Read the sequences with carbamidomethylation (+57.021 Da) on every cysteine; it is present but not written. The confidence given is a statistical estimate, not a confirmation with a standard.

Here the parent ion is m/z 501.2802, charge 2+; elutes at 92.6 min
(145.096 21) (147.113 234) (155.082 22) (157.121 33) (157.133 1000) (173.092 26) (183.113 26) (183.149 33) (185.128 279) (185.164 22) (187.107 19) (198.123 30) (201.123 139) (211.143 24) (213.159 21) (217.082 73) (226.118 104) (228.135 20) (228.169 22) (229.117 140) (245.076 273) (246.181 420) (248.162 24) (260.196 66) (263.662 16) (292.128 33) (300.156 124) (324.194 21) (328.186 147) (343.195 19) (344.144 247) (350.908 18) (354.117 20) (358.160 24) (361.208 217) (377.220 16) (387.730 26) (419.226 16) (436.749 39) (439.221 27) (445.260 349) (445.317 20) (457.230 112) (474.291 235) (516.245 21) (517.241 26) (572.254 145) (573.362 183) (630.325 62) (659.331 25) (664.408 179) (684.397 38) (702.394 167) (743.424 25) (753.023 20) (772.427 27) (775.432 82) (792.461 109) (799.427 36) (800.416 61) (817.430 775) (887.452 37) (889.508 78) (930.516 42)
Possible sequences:
- ALDEVLDVK (0.99)
Molecular formula: C44H76N10O16
Theoretical neutral mass: 1000.5441 Da
Matched intensity: 70%
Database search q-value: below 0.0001
Protein match: Protein-PII uridylyltransferase (B9G79_09310, A0A1Z3N8I9)
Position in protein: 346-354
Residues whose order the peaks leave open: none
Marked peaks: 157.133 a2 | 817.430 y7 | 246.181 y2 | 185.128 b2 | 245.076 int DE | 344.144 int DEV | 474.291 y4 | 147.113 y1 | 361.208 y3 | 573.362 y5 | 328.186 int VLD | 229.117 int LD | 201.123 int LD-CO | 300.156 b3 | 457.230 int LDEV | 217.082 int DE-CO | 930.516 y8 | 684.397 y6-H2O | 799.427 y7-H2O | 358.160 int LDE | 185.164 int VL-CO | 228.169 y2-H2O | 213.159 int VL | 343.195 y3-H2O

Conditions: Sample conditions: organism: Bdellovibrio bacteriovorus; material: cells; extract: whole cell extract; method: Q Exactive, HCD, 120 min gradient. The digestion used trypsin. Fragmentation by HCD.